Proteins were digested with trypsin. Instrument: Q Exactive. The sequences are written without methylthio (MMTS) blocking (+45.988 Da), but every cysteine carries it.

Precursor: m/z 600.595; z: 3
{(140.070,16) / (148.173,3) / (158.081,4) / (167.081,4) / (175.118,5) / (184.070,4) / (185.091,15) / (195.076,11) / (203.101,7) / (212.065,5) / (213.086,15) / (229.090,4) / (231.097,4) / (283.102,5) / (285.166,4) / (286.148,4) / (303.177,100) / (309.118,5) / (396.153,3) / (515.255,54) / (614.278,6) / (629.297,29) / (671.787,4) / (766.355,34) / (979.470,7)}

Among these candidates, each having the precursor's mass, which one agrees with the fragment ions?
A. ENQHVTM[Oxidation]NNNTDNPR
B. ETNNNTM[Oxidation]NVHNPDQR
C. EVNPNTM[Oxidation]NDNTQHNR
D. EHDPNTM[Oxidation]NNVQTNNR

Candidate B: ETNNNTM[Oxidation]NVHNPDQR.

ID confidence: 0.99
Interpreted peaks:
ion	m/z
y(1)	175.118
a(2)	203.101
b(2)-18	213.086
int(NN)	229.090
b(2)	231.097
y(2)-18	285.166
y(2)-17	286.148
y(2)	303.177
y(4)	515.255
y(10)^2	614.278
y(5)	629.297
y(6)	766.355
y(8)	979.470